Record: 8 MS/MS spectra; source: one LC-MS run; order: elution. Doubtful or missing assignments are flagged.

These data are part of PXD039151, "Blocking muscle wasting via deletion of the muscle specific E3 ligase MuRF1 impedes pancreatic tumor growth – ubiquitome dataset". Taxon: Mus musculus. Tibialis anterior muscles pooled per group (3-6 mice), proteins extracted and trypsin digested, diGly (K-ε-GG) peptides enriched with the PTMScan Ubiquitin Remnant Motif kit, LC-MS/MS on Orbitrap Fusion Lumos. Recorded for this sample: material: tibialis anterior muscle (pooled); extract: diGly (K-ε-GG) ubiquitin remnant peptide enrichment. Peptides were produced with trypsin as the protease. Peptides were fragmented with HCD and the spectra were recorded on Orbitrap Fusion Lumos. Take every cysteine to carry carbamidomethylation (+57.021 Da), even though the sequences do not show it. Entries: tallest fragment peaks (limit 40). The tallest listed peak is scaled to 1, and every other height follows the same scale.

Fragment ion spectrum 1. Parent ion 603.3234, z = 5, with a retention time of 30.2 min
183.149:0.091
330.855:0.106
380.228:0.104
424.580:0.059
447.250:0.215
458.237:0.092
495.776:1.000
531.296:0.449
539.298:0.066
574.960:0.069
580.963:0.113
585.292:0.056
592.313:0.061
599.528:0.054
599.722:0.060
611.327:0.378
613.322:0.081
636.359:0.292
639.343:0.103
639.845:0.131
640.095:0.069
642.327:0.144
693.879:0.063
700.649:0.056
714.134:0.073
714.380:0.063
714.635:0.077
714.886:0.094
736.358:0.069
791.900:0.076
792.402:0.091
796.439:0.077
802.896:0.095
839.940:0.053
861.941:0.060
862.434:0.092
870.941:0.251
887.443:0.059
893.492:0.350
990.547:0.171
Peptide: GTGK[GG]PSRPSKPTVAM[Oxidation]DPIAPPGKPQNPR via the M+1 peak (confidence 55%); or GTGK[GG]PSRPSKP[Oxidation]TVAMDPIAPPGKPQNPR via the M+1 peak (confidence 10%); or GTGK[GG]PSRP[Oxidation]SKPTVAMDPIAPPGKPQNPR via the M+1 peak (confidence 10%); or GTGK[GG]P[Oxidation]SRPSKPTVAMDPIAPPGKPQNPR via the M+1 peak (confidence 10%)
What each peak is (first sequence): 611.327 y5 | 796.439 y7 +GK | 893.492 y8 +P | 447.250 y8++ | 990.547 y9 +P | 495.776 y9++ | 330.855 y9+++ | 531.296 y10++ +A | 636.359 y12++ +PI | 424.580 y12+++ | 693.879 y13++ +D | 458.237 b4 | 642.327 b6 +PS | 870.941 b16++ | 580.963 b16+++ | 613.322 b17+++ +P | 861.941 b16-H2O++ | 862.434 b16-NH3++ | 599.528 prec-H2O^5 | 599.722 prec-NH3^5 | 380.228 int. PPGK

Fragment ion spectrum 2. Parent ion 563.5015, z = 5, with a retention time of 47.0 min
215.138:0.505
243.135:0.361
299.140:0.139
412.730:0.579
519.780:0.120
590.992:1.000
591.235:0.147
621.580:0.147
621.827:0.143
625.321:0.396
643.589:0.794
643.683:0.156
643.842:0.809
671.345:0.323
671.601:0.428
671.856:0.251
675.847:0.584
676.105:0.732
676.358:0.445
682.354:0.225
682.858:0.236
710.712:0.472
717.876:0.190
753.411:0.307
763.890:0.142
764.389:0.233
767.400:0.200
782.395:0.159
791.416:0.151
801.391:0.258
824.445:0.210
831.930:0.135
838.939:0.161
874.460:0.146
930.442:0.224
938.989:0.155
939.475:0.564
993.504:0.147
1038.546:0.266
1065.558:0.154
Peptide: unassigned

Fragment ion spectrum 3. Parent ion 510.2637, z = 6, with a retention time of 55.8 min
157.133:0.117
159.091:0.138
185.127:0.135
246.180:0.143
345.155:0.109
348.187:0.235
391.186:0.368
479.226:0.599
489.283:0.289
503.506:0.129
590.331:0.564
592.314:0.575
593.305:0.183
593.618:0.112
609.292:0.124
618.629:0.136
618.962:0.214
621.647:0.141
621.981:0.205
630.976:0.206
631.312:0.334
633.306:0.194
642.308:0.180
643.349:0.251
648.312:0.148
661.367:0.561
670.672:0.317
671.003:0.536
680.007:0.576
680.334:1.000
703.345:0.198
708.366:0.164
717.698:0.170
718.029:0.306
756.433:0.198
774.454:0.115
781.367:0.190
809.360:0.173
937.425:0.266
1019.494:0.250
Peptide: IAVGIHHAHHHYHHGWFIMIATGWVK via the M+1 peak (confidence 90%)
Theoretical neutral mass: 3054.5453 Da
Order taken from the database: I1-A2, V3-W16, G23-W24, V25-K26
What each peak is: 246.180 y2 +VK | 489.283 y4 +GW | 590.331 y5 +T | 661.367 y6 +A | 774.454 y7 +I | 185.127 b2 +IA | 630.976 b16+++ | 1019.494 b17++ +F | 680.007 b17+++ | 717.698 b18+++ +I | 643.349 y6-H2O | 756.433 y7-H2O | 157.133 a2 | 345.155 int. TGW | 159.091 Imm-W | 631.312 b16+++ isotope | 718.029 b18+++ isotope

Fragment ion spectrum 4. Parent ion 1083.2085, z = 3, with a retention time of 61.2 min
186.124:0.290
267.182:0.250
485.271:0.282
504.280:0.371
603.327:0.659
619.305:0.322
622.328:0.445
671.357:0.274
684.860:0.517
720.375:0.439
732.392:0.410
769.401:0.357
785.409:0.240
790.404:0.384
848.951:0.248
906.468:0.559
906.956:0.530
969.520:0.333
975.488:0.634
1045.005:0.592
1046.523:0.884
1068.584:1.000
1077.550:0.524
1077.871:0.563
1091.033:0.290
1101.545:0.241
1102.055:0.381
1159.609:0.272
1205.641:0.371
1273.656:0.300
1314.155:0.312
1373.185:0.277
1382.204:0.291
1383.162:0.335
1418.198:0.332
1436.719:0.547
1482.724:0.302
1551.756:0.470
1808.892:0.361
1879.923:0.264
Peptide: GKVEAHFSLVHYAGTVDYNIAGWLDK[GG]N[Deamidated]K (confidence 90%)
Theoretical neutral mass: 3246.6098 Da
Precursor error: -1.9 ppm
Order taken from the database: G1-K2, V3-A5, S8-L9, G14-V16, G22-W23, K26-K28
What each peak is: 504.280 y3 +K[GG]N[Deamidated]K | 619.305 y4 +D | 732.392 y5 +L | 975.488 y7 +GW | 1046.523 y8 +A | 1159.609 y9 +I | 1273.656 y10 +N | 1436.719 y11 +Y | 1551.756 y12 +D | 1808.892 y15 +GTV | 1879.923 y16 +A | 1382.204 y23++ | 186.124 b2 +GK | 485.271 b5 +VEA | 622.328 b6 +H | 769.401 b7 +F | 969.520 b9 +SL | 1068.584 b10 +V | 1205.641 b11 +H | 603.327 b11++ | 684.860 b12++ +Y | 720.375 b13++ +A | 848.951 b16++ +GTV | 906.468 b17++ +D | 1045.005 b19++ +YN | 1101.545 b20++ +I | 1373.185 y23-H2O++ | 267.182 b3-H2O | 790.404 b15-H2O++ | 1077.550 prec-NH3+++ | 1102.055 b20++ isotope

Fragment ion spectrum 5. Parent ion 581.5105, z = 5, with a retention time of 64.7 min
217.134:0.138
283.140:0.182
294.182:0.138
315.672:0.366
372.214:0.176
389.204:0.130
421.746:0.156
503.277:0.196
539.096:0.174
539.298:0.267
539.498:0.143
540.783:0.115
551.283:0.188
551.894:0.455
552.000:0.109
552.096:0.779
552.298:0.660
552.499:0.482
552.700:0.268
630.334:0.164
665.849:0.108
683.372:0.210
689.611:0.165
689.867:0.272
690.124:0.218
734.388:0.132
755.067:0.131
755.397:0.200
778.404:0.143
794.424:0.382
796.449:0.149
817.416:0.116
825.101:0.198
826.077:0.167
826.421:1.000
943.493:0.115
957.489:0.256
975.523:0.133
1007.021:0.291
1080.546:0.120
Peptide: FPGQPIHIVYVPSHLHHM[Oxidation]LFELFK via the M+1 peak (confidence 98%)
Theoretical neutral mass: 2901.5152 Da
Order taken from the database: P2-Q4, P5-I6, Y10-V11, P12-S13, L15-H16, F20-L22, F23-K24
What each peak is: 294.182 y2 +FK | 683.372 y5 +FEL | 796.449 y6 +L | 943.493 y7 +M[Oxidation] | 1080.546 y8 +H | 540.783 y8++ | 665.849 y10++ +LH | 734.388 y11++ +H | 826.421 y13++ +PS | 551.283 y13+++ | 957.489 y15++ +YV | 1007.021 y16++ +V | 755.067 y18+++ +HI | 825.101 y20+++ +PI | 551.894 y23^5 +PGQ | 389.204 b7++ | 794.424 y13-CH4SO++ | 817.416 y13-H2O++ | 778.404 b14-NH3++ | 217.134 a2 | 283.140 int. PGQ | 630.334 int. PGQPIH | 552.096 y23^5 isotope | 552.298 y23^5 2nd isotope | 552.499 y23^5 3rd isotope | 755.397 y18+++ isotope

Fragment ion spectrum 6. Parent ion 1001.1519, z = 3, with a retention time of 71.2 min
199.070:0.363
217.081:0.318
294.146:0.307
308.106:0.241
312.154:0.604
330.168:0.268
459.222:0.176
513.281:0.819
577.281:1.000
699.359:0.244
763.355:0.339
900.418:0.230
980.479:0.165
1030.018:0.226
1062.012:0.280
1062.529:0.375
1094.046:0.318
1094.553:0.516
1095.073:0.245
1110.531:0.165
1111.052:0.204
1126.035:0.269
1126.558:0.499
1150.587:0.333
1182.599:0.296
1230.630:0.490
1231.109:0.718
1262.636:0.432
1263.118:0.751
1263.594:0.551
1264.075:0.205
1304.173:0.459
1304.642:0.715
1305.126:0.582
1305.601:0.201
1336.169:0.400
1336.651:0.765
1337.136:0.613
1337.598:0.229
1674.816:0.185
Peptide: ESIFCIQYNVRAFMN[Deamidated]VKHWPWM[Oxidation]K (confidence 35%); or ESIFCIQ[Deamidated]YNVRAFMNVKHWPWM[Oxidation]K (confidence 30%); or ESIFCIQYN[Deamidated]VRAFMNVKHWPWM[Oxidation]K (confidence 15%); or ESIFCIQYNVRAFMNVKHWPWM[Oxidation]K via the M+1 peak (confidence 10%)
What each peak is (first sequence): 294.146 y2 +M[Oxidation]K | 577.281 y4 +PW | 763.355 y5 +W | 900.418 y6 +H | 1062.529 y16++ | 1126.558 y17++ +Q | 1263.118 y19++ +CI | 1336.651 y20++ +F | 217.081 b2 +ES | 330.168 b3 +I | 513.281 y4-CH4SO | 699.359 y5-CH4SO | 1094.553 y17-CH4SO++ | 1231.109 y19-CH4SO++ | 1304.642 y20-CH4SO++ | 199.070 b2-H2O | 312.154 b3-H2O | 459.222 b4-H2O | 1111.052 b18-H2O++

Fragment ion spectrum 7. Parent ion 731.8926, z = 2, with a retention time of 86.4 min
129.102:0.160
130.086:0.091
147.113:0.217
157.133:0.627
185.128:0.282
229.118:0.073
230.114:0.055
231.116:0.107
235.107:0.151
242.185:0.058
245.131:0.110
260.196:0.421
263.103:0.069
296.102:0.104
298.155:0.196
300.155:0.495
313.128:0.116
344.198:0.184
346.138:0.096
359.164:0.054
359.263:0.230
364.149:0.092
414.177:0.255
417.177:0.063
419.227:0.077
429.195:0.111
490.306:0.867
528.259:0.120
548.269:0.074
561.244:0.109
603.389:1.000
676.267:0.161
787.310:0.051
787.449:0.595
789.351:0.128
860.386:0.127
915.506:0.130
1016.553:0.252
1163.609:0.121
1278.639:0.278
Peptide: no reliable match

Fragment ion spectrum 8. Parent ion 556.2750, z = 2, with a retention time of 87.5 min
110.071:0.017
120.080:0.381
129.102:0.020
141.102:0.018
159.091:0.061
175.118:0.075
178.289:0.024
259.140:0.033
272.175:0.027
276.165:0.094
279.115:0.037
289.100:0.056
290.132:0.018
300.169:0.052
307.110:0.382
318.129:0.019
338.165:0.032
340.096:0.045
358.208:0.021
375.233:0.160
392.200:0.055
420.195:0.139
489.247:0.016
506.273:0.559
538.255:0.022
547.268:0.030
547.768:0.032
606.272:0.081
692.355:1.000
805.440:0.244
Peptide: [Formyl]-MFLWMVTR (confidence 85%)
Theoretical neutral mass: 1110.5354 Da
Precursor error: +0.0 ppm
Order taken from the database: M1-F2
What each peak is: 175.118 y1 +R | 276.165 y2 +T | 375.233 y3 +V | 506.273 y4 +M | 692.355 y5 +W | 805.440 y6 +L | 307.110 b2 +[Formyl]-MF | 420.195 b3 +L | 606.272 b4 +W | 259.140 y2-NH3 | 358.208 y3-NH3 | 489.247 y4-NH3 | 338.165 y5-NH3++ | 289.100 b2-H2O | 279.115 a2 | 392.200 a3 | 547.268 prec-H2O++ | 272.175 int. LW-CO | 300.169 int. LW | 120.080 Imm-F | 159.091 Imm-W | 547.768 prec-H2O++ isotope